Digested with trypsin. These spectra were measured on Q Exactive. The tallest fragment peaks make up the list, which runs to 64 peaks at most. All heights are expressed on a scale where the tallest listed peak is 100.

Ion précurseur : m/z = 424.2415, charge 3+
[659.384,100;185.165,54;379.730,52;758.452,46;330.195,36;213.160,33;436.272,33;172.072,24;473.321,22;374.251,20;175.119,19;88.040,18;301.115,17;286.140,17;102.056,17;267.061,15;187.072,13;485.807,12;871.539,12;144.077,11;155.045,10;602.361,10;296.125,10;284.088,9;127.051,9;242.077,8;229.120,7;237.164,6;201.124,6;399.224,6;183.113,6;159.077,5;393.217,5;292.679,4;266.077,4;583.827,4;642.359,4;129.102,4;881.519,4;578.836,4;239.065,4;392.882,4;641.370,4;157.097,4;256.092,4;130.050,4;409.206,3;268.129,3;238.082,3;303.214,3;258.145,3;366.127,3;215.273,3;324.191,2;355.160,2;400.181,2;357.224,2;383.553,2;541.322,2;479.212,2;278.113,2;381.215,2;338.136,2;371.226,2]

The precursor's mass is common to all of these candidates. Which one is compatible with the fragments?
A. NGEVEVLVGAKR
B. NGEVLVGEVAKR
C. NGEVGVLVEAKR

Best fit: B

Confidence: very high, 99%
Fragment annotation: 102.056 [Imm-E], 129.102 [int. VG-CO], 144.077 [a2], 155.045 [b2-NH3], 157.097 [int. VG], 159.077 [int. GE-CO], 172.072 [b2], 175.119 [y1], 185.165 [int. VL-CO], 187.072 [int. GE], 201.124 [int. EV-CO], 213.160 [int. VL], 229.120 [int. EV], 237.164 [y4^2], 268.129 [int. GEV-H2O], 284.088 [b3-NH3], 286.140 [int. GEV], 292.679 [y5-H2O^2], 301.115 [b3], 303.214 [y2], 330.195 [y6^2], 357.224 [y3-NH3], 374.251 [y3], 379.730 [y7^2], 399.224 [int. GEVL], 400.181 [b4], 436.272 [y8^2], 473.321 [y4], 485.807 [y9^2], 541.322 [y10-H2O^2], 578.836 [y11^2], 602.361 [y5], 641.370 [y6-H2O], 642.359 [y6-NH3], 659.384 [y6], 758.452 [y7], 871.539 [y8]